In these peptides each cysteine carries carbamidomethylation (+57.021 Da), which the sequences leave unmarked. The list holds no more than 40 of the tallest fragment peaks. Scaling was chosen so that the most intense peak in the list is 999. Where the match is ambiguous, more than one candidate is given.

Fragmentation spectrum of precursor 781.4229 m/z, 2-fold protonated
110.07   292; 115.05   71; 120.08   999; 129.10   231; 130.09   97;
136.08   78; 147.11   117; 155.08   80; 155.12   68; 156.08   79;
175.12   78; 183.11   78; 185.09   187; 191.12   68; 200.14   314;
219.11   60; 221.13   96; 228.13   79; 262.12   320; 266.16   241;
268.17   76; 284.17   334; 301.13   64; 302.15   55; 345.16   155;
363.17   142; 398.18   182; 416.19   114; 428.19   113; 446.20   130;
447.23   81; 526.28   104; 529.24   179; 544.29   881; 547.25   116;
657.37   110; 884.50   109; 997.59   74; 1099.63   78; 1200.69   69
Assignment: (carb)-AFTTTLNLLPYHK 99%
Mods: carbamylation on the N-terminus
Molecular formula: C73H112N18O20
Calculated mass: 1560.8300 Da
Precursor mass error: +0.8 ppm
Bond coverage: 10 of 12
Source protein: Nardilysin (NRDC, O43847)
Location: 1136-1148
Neutral mass: 1560.831 Da
Order not shown by the fragments: N7-L8
Peaks accounted for: 120.08 [F immonium]; 544.29 [y4]; 284.17 [y2]; 262.12 [b2]; 200.14 [int(LN-CO)]; 110.07 [H immonium]; 266.16 [y2-H2O]; 129.10 [y1-H2O]; 398.18 [int(PYH)]; 345.16 [b3-H2O]; 363.17 [b3]; 446.20 [b4-H2O]; 147.11 [y1]; 547.25 [b5-H2O]; 657.37 [y5]; 884.50 [y7]; 130.09 [y1-NH3]; 447.23 [y3]; 228.13 [int(LN)]; 136.08 [Y immonium]; 997.59 [y8]; 115.05 [b1]; 301.13 [int(YH)]

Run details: The origin of the sample is Homo sapiens. Experimental condition: material: lung tissue; clinical group: lung squamous cell carcinoma tumor; method: label-free LC-MS/MS, Q Exactive, basic reversed-phase fractionation; fraction: bRPLC fraction 06. The digestion used trypsin. Which fragmentation method? HCD.